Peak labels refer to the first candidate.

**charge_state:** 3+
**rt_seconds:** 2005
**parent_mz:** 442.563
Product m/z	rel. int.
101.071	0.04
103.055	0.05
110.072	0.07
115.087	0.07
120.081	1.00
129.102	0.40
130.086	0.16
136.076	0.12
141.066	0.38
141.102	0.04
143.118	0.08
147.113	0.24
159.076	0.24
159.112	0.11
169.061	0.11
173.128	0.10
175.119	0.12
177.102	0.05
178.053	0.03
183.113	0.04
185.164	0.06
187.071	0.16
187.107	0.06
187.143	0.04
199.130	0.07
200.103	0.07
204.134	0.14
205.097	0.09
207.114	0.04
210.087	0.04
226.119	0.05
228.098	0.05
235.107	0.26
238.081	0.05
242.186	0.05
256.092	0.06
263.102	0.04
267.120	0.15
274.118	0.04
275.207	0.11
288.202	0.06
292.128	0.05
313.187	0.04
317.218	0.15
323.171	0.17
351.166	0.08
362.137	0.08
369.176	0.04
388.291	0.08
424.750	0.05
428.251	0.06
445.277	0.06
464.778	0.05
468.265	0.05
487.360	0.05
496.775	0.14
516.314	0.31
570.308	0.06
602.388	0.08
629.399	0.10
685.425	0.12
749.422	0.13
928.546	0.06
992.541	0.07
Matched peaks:
| m/z | ion |
|---|---|
| 120.081 | immonium F |
| 129.102 | y1-H2O |
| 159.076 | a2 |
| 147.113 | y1 |
| 187.071 | b2 |
| 130.086 | y1-NH3 |
| 496.775 | y9++ |
| 749.422 | y6 |
| 685.425 | y6-CH4SO |
| 275.207 | y2 |
| 169.061 | b2-H2O |
| 388.291 | y3 |
| 602.388 | y5 |
| 362.137 | int. VM[Oxidation]D |
| 992.541 | y9 |
| 570.308 | y10++ |
| 928.546 | y9-CH4SO |
| 424.750 | y7++ |
| 464.778 | y9-CH4SO++ |
| 468.265 | y8++ |
| 487.360 | y4 |
| 292.128 | int. FGS |
| 274.118 | int. FGS-H2O |
Peptide: ADFGSVM[Oxidation]DVLKK
Estimated confidence: 99%
PTMs: oxidation on M7
Formula: C58H96N14O19S
Calculated mass: 1324.6697 Da
Intensity explained: 49%
Backbone bonds with an ion: 10 of 11
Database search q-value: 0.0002
Measured neutral mass: 1324.667 Da
Stretches of unproven order: A1-D2

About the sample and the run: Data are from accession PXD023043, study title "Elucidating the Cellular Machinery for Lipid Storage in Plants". The sample was prepared from Nicotiana benthamiana. Conditions of this sample: material: leaf GFP affinity capture eluate; extract: GFP-Trap pull-down, in-gel trypsin digest. Peptides were produced with trypsin as the protease. For these measurements the instrument was Q Exactive.